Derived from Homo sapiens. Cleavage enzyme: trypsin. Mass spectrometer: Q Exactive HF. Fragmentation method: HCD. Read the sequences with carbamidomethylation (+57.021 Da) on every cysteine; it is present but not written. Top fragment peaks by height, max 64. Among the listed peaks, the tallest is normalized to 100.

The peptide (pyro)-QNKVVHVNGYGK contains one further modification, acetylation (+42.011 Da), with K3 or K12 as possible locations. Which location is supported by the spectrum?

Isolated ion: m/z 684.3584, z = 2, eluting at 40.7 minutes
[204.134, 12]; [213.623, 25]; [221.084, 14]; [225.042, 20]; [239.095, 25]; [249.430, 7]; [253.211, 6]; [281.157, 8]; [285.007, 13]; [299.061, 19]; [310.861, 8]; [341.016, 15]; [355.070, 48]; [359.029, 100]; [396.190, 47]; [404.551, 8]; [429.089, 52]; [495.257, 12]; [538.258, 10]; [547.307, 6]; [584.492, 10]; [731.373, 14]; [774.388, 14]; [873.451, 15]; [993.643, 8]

The peptide is (pyro)-QNK(ac)VVHVNGYGK, with the modification on K3. b3+ at 396.190, y7+ at 774.388 and y8+ at 873.451 will fit K3 but will not fit K12.

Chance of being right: 0.99
Peak identities: 204.134 = y2+, 538.258 = y5+, 774.388 = y7+, 873.451 = y8+, 396.190 = b3+, 495.257 = b4+, 731.373 = b6+